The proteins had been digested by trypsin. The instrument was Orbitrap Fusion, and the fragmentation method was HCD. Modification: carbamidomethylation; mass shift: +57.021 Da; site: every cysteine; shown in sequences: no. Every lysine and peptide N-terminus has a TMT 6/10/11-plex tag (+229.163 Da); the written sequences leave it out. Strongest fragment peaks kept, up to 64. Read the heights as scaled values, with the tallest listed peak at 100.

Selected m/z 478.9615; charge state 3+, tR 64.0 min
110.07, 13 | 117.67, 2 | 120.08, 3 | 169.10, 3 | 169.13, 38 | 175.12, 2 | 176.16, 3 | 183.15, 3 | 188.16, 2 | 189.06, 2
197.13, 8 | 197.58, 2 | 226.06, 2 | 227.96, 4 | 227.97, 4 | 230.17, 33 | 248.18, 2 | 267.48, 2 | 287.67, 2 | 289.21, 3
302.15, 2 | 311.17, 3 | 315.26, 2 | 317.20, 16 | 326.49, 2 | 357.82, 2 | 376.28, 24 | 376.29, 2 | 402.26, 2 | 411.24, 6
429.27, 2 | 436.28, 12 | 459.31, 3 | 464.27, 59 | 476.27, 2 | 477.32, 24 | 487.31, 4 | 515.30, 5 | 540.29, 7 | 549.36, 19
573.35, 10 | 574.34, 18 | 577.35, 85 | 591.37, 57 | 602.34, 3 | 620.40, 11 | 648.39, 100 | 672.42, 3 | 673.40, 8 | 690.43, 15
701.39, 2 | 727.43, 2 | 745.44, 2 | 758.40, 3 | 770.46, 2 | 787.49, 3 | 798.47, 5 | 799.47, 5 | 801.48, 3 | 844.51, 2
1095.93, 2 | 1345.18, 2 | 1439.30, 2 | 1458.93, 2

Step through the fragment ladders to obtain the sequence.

The precursor, m/z 478.9615 with charge state 3+, has neutral mass 1433.863 Da.

y ladder, starting at 19.018 for water plus a proton, read from the C-terminus:
y1 376.28: +357.26 = K(+229.16)
y2 477.32: +101.04 = T
y3 591.37: +114.05 = N
y4 690.43: +99.06 = V
y5 787.49: +97.06 = P
What remains between the final y ion and the whole peptide (MH+)? 647.38 = an unread stretch

Reading from the N-terminal end, the b series starts at a proton (1.007):
b1 317.20: +316.19 = S with the terminal +229.16
b2 464.27: +147.07 = F
b3 577.35: +113.08 = L/I
b4 648.39: +71.04 = A
b5 745.44: +97.05 = P
b6 844.51: +99.07 = V
Mass difference, last b ion to MH+ minus H2O: 572.35 = an unread stretch

The peptide that matches is SFLAPVNTK, with a calculated mass of 1433.865 Da. The masses do not tell L from I, so that choice is not read from the ladders.

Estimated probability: 99%
Annotated peaks: 648.39 -> b4, 577.35 -> b3, 464.27 -> b2, 591.37 -> y3, 169.13 -> internal PV-CO, 230.17 -> intact tag, 376.28 -> y1, 477.32 -> y2, 549.36 -> a3, 574.34 -> y3-NH3, 317.20 -> b1, 690.43 -> y4, 436.28 -> a2, 620.40 -> a4, 573.35 -> y3-H2O, 197.13 -> internal PV, 673.40 -> y4-NH3, 787.49 -> y5, 169.10 -> internal AP, 311.17 -> internal PVN, 459.31 -> y2-H2O, 289.21 -> a1, 120.08 -> immonium F, 672.42 -> y4-H2O, 844.51 -> b6, 770.46 -> y5-NH3, 727.43 -> b5-H2O, 745.44 -> b5, 287.67 -> y3-NH3++